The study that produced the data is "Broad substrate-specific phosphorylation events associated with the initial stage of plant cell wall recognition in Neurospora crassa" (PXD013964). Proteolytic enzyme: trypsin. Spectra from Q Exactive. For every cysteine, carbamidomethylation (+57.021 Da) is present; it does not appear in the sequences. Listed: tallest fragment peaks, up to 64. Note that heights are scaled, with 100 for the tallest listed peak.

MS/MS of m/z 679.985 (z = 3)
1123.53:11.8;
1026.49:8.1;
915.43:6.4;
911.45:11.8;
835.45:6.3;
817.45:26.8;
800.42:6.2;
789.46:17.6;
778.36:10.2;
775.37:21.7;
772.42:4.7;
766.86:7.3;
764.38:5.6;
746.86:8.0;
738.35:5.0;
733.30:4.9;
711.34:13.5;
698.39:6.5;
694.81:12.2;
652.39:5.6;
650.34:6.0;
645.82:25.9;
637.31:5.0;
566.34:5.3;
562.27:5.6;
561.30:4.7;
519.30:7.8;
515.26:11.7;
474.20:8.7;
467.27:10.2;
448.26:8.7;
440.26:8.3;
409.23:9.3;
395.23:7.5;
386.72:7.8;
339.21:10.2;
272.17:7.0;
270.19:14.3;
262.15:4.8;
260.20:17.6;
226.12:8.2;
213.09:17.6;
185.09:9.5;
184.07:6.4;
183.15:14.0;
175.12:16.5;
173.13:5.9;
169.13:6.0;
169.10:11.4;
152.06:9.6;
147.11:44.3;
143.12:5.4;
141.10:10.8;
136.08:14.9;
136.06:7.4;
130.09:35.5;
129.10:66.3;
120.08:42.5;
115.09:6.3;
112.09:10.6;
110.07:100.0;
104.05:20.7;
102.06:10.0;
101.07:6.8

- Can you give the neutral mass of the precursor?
  In daltons, 2036.933, from (m/z − 1.00728) × 3.

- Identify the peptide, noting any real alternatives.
  RLS[Phospho]QVNHPDFNMAGMLK
Estimated probability: 99%
Other candidates: none found

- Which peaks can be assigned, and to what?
  110.07 is Imm-H | 129.10 is y(1)-18 | 147.11 is y(1) | 120.08 is Imm-F | 130.09 is y(1)-17 | 817.45 is b(7)-98 | 645.82 is b(11)-98(2+) | 775.37 is b(14)-98(2+) | 104.05 is Imm-M | 260.20 is y(2) | 213.09 is internal PD | 270.19 is b(2) | 711.34 is b(12)-98(2+) | 694.81 is b(11)(2+) | 911.45 is y(8) | 1123.53 is y(10) | 515.26 is b(9)-98(2+) | 112.09 is Imm-R-17 | 778.36 is b(6) | 339.21 is b(3)-98 | 467.27 is b(4)-98 | 185.09 is internal PD-28 | 409.23 is b(7)-98(2+) | 474.20 is internal PDFN | 448.26 is y(4) | 1026.49 is y(9) | 746.86 is b(13)-98(2+) | 519.30 is y(5) | 101.07 is Imm-Q | 915.43 is b(7) | 650.34 is y(6) | 764.38 is y(7) | 562.27 is y(10)(2+) | 566.34 is b(5)-98

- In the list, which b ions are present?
  b2, b6, b7 and b11.

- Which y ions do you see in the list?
  y1, y2, y4, y5, y6, y7, y8, y9 and y10.

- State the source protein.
  Polarized growth protein Boi2 (NCU06648, Q7S7I3), residues 583 to 599.

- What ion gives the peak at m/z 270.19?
  The peak at m/z 270.19 is the ion b(2), which here means the first 2 residues (RL), charge 1+.